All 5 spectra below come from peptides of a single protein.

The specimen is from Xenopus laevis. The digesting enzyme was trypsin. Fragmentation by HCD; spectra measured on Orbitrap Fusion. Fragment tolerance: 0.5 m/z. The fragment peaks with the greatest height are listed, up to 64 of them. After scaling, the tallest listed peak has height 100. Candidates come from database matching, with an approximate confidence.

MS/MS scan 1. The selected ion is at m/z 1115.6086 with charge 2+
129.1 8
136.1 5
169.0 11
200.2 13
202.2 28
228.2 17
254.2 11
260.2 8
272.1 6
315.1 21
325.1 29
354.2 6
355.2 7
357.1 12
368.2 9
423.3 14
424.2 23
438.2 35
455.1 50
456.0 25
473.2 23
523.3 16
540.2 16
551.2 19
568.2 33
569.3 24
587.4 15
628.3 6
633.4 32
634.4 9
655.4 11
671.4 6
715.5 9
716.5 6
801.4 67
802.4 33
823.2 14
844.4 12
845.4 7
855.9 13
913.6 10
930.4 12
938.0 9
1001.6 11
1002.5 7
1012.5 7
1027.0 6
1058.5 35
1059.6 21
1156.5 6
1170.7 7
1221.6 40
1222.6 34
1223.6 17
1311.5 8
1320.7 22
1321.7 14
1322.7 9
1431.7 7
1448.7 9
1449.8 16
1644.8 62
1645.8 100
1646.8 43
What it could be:
1. SNLGTIPVQVYGAEPAPIYIK (99%)
Ion assignments: [(129.1, "y1-H2O"), (136.1, "imm(Y)"), (202.2, "b2"), (260.2, "y2"), (315.1, "b3"), (354.2, "b4-H2O"), (355.2, "b4-NH3"), (423.3, "y3"), (455.1, "b5-H2O"), (473.2, "b5"), (568.2, "b6-H2O"), (633.4, "y5"), (634.4, "y5 isotope"), (655.4, "a7"), (801.4, "y7"), (802.4, "y7 isotope"), (823.2, "y15²⁺"), (930.4, "y8"), (1001.6, "y9"), (1002.5, "y9 isotope"), (1058.5, "y10"), (1059.6, "y10 isotope"), (1221.6, "y11"), (1222.6, "y11 isotope"), (1320.7, "y12"), (1321.7, "y12 isotope"), (1431.7, "y13-NH3"), (1448.7, "y13"), (1644.8, "y15")]

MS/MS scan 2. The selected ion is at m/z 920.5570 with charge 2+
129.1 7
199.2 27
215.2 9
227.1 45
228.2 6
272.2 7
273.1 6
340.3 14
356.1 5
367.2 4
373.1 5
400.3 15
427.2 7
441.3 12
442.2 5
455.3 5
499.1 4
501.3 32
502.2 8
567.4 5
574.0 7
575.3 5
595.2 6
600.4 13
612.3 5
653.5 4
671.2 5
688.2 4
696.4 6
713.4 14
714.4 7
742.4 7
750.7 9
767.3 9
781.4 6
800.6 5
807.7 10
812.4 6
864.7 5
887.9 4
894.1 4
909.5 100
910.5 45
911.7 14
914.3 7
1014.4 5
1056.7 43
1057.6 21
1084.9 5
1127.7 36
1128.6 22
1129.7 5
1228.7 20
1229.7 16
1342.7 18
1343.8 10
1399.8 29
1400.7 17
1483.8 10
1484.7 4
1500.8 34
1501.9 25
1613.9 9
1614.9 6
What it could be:
1. LLITGNTAFPVLVTPRK (99%)
Ion assignments: [(129.1, "y1-H2O"), (199.2, "a2"), (227.1, "b2"), (340.3, "b3"), (400.3, "y3"), (441.3, "b4"), (442.2, "b4 isotope"), (455.3, "y8²⁺"), (501.3, "y4"), (502.2, "y4 isotope"), (595.2, "b6-NH3"), (600.4, "y5"), (612.3, "b6"), (713.4, "y6 or b7"), (750.7, "y14²⁺"), (807.7, "y15²⁺"), (812.4, "y7"), (909.5, "y8"), (910.5, "y8 isotope"), (1056.7, "y9"), (1057.6, "y9 isotope"), (1127.7, "y10"), (1128.6, "y10 isotope"), (1228.7, "y11"), (1229.7, "y11 isotope"), (1342.7, "y12"), (1343.8, "y12 isotope"), (1399.8, "y13"), (1400.7, "y13 isotope"), (1483.8, "y14-NH3"), (1484.7, "y14-NH3 isotope"), (1500.8, "y14"), (1501.9, "y14 isotope"), (1613.9, "y15"), (1614.9, "y15 isotope")]

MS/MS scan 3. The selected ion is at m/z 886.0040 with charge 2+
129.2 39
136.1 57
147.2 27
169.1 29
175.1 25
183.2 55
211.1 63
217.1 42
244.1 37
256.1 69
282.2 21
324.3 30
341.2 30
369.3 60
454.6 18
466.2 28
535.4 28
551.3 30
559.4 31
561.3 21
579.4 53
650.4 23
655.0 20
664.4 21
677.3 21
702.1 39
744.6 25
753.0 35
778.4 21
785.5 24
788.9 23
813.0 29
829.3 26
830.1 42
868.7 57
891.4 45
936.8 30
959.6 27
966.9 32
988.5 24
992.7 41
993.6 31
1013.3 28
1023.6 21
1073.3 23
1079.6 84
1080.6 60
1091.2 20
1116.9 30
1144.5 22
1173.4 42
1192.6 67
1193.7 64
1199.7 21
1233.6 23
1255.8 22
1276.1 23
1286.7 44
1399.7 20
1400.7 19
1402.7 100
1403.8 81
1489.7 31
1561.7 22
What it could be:
1. LPASPIISTIQDQFIK (99%)
Ion assignments: [(129.2, "y1-H2O"), (147.2, "y1"), (183.2, "a2"), (211.1, "b2"), (282.2, "b3"), (341.2, "a4"), (369.3, "b4"), (466.2, "b5"), (535.4, "y4"), (551.3, "a6"), (561.3, "b6-H2O"), (579.4, "b6"), (650.4, "y5"), (664.4, "a7"), (702.1, "y12²⁺"), (778.4, "y6"), (829.3, "y15²⁺"), (891.4, "y7"), (992.7, "y8"), (1079.6, "y9"), (1080.6, "y9 isotope"), (1192.6, "y10"), (1402.7, "y12"), (1403.8, "y12 isotope"), (1489.7, "y13")]

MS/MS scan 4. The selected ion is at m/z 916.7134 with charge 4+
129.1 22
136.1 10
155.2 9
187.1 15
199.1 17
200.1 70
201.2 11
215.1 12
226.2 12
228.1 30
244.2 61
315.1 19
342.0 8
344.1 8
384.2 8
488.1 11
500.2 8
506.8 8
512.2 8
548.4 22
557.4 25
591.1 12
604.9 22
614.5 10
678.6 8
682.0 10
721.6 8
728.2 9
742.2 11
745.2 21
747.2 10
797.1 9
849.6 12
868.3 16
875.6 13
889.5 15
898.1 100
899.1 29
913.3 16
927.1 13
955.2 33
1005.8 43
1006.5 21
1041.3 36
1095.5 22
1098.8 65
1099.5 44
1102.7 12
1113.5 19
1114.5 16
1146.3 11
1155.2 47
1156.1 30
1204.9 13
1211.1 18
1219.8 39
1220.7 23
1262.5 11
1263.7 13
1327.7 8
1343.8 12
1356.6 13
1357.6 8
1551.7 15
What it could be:
1. NIMEKEPAVTIEIDATNPGYDAWRSTGLYLAPK (99%)
Ion assignments: [(129.1, "y1-H2O"), (136.1, "imm(Y)"), (200.1, "a2"), (226.2, "y2-H2O"), (228.1, "b2"), (244.2, "y2"), (315.1, "y3"), (488.1, "b4"), (506.8, "b9²⁺"), (557.4, "b10²⁺"), (678.6, "b12²⁺"), (682.0, "y12²⁺"), (728.2, "b6-NH3"), (745.2, "b6"), (849.6, "y15²⁺"), (898.1, "y16²⁺"), (913.3, "b8"), (955.2, "y17²⁺"), (1005.8, "y18²⁺"), (1041.3, "y19²⁺"), (1095.5, "b10-H2O"), (1098.8, "y20²⁺"), (1102.7, "y30³⁺"), (1113.5, "b10"), (1114.5, "b10 isotope"), (1146.3, "y21-H2O²⁺ or y31³⁺"), (1155.2, "y21²⁺"), (1219.8, "y22²⁺"), (1327.7, "a12")]

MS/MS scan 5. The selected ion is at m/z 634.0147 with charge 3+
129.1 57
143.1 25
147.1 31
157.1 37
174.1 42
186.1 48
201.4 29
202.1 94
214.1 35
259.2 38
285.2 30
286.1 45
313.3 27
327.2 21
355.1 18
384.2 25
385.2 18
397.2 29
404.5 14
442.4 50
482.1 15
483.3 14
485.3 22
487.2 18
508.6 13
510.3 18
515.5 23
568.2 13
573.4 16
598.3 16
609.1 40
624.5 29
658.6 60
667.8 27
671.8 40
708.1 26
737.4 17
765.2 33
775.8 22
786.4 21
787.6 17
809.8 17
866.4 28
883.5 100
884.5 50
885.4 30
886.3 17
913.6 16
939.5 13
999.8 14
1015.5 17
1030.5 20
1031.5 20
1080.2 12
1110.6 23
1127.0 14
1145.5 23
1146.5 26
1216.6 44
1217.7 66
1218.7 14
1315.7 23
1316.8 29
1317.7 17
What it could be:
1. NSGLNVVADFPGNKILNK (99%)
Ion assignments: [(129.1, "y1-H2O"), (147.1, "y1"), (174.1, "a2"), (202.1, "b2"), (259.2, "b3"), (355.1, "b4-NH3"), (442.4, "y8²⁺"), (487.2, "y4"), (568.2, "b6-NH3"), (573.4, "y10²⁺"), (609.1, "y11²⁺"), (658.6, "y12²⁺"), (708.1, "y13²⁺"), (737.4, "b8-H2O"), (765.2, "y14²⁺"), (786.4, "y7"), (883.5, "y8"), (884.5, "y8 isotope"), (1030.5, "y9"), (1145.5, "y10"), (1216.6, "y11"), (1315.7, "y12")]

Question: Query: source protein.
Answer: TRPM8 channel-associated factor homolog (LOC108711268, A0A1L8GZZ1).

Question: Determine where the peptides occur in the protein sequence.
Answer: LLITGNTAFPVLVTPRK (28-44), NSGLNVVADFPGNKILNK (364-381), LPASPIISTIQDQFIK (448-463), NIMEKEPAVTIEIDATNPGYDAWRSTGLYLAPK (506-538), SNLGTIPVQVYGAEPAPIYIK (606-626).

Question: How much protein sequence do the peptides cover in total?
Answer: Sequence coverage is 12% (105 of 904 residues).